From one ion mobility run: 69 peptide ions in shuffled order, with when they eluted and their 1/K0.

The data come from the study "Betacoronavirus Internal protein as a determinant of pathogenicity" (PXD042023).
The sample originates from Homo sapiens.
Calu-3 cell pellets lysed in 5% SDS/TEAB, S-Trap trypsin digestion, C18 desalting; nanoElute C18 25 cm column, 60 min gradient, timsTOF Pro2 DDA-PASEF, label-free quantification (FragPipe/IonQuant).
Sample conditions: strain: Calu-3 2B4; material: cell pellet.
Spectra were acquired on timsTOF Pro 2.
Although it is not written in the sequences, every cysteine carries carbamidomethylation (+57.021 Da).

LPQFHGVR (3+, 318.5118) RT 19.8 min; 1/K0 = 0.689
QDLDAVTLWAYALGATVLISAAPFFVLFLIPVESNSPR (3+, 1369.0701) RT 58.7 min; 1/K0 = 1.259
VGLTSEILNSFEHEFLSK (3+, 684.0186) RT 52.9 min; 1/K0 = 0.937
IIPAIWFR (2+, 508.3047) RT 45.3 min; 1/K0 = 0.870
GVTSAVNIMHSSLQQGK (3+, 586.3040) RT 29.8 min; 1/K0 = 0.873
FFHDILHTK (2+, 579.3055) RT 24.3 min; 1/K0 = 0.908
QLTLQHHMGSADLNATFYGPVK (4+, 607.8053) RT 35.4 min; 1/K0 = 0.938
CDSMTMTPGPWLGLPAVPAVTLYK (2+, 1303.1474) RT 54.5 min; 1/K0 = 1.404
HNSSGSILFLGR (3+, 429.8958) RT 30.9 min; 1/K0 = 0.778
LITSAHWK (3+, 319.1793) RT 17.2 min; 1/K0 = 0.705
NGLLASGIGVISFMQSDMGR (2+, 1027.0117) RT 53.0 min; 1/K0 = 1.320
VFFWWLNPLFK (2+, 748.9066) RT 57.5 min; 1/K0 = 1.028
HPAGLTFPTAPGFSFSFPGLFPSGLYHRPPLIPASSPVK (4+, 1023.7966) RT 52.2 min; 1/K0 = 1.227
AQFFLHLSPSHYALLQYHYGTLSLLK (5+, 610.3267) RT 46.9 min; 1/K0 = 0.969
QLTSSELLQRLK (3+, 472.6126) RT 28.0 min; 1/K0 = 0.832
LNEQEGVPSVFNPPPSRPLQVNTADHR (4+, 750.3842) RT 36.1 min; 1/K0 = 1.013
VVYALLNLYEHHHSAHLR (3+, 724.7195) RT 30.8 min; 1/K0 = 0.969
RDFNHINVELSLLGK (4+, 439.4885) RT 38.5 min; 1/K0 = 0.761
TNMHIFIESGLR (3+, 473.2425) RT 34.3 min; 1/K0 = 0.766
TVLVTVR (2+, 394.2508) RT 21.7 min; 1/K0 = 0.755
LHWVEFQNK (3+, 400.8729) RT 27.3 min; 1/K0 = 0.706
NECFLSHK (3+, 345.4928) RT 12.0 min; 1/K0 = 0.666
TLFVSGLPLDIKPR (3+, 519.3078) RT 44.0 min; 1/K0 = 0.865
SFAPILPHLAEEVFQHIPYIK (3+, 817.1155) RT 54.2 min; 1/K0 = 1.073
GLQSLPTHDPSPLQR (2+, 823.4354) RT 27.4 min; 1/K0 = 1.115
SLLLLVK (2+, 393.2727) RT 39.3 min; 1/K0 = 0.767
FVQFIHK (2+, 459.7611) RT 22.2 min; 1/K0 = 0.819
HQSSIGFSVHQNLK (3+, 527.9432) RT 19.5 min; 1/K0 = 0.860
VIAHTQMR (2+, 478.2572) RT 6.4 min; 1/K0 = 0.834
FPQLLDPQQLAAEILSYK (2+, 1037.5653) RT 57.6 min; 1/K0 = 1.224
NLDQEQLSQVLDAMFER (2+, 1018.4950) RT 53.6 min; 1/K0 = 1.185
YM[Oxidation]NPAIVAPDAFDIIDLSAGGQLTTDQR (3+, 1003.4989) RT 53.3 min; 1/K0 = 1.201
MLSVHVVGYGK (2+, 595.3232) RT 27.2 min; 1/K0 = 0.929
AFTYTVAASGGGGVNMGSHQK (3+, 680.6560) RT 27.0 min; 1/K0 = 0.987
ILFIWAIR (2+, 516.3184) RT 50.4 min; 1/K0 = 0.881
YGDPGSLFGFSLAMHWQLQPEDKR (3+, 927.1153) RT 50.1 min; 1/K0 = 1.123
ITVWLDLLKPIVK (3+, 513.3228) RT 51.2 min; 1/K0 = 0.861
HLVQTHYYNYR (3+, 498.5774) RT 16.1 min; 1/K0 = 0.828
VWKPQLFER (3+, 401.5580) RT 31.1 min; 1/K0 = 0.795
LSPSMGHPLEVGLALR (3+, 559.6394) RT 39.1 min; 1/K0 = 0.849
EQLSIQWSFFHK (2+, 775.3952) RT 43.0 min; 1/K0 = 1.056
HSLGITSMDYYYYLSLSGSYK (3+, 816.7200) RT 47.2 min; 1/K0 = 1.041
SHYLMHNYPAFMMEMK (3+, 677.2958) RT 37.0 min; 1/K0 = 0.912
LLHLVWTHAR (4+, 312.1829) RT 26.2 min; 1/K0 = 0.698
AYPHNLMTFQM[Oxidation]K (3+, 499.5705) RT 26.6 min; 1/K0 = 0.773
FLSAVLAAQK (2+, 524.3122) RT 32.9 min; 1/K0 = 0.898
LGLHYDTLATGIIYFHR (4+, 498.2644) RT 43.0 min; 1/K0 = 0.846
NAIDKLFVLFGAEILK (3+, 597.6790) RT 55.8 min; 1/K0 = 0.893
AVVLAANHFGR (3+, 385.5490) RT 22.3 min; 1/K0 = 0.753
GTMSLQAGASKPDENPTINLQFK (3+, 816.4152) RT 37.5 min; 1/K0 = 0.975
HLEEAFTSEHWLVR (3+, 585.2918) RT 35.5 min; 1/K0 = 0.906
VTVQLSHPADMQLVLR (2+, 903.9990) RT 39.2 min; 1/K0 = 1.169
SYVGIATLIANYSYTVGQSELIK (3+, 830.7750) RT 54.5 min; 1/K0 = 1.102
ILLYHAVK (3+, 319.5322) RT 21.3 min; 1/K0 = 0.727
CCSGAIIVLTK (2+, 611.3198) RT 31.1 min; 1/K0 = 0.910
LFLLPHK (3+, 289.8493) RT 28.9 min; 1/K0 = 0.696
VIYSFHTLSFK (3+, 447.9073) RT 37.0 min; 1/K0 = 0.798
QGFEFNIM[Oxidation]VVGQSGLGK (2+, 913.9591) RT 45.4 min; 1/K0 = 1.136
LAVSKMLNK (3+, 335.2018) RT 12.1 min; 1/K0 = 0.681
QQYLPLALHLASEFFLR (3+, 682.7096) RT 55.0 min; 1/K0 = 0.974
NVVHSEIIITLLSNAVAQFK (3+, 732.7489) RT 55.5 min; 1/K0 = 1.018
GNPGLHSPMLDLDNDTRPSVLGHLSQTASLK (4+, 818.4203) RT 40.6 min; 1/K0 = 1.060
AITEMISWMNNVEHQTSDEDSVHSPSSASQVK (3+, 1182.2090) RT 42.8 min; 1/K0 = 1.208
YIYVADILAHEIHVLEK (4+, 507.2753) RT 50.4 min; 1/K0 = 0.810
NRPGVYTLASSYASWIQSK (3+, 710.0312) RT 42.8 min; 1/K0 = 1.015
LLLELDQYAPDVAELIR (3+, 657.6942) RT 54.5 min; 1/K0 = 0.940
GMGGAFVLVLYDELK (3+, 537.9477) RT 53.1 min; 1/K0 = 0.882
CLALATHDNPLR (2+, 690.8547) RT 26.5 min; 1/K0 = 1.025
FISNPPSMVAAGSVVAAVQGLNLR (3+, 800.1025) RT 52.0 min; 1/K0 = 1.132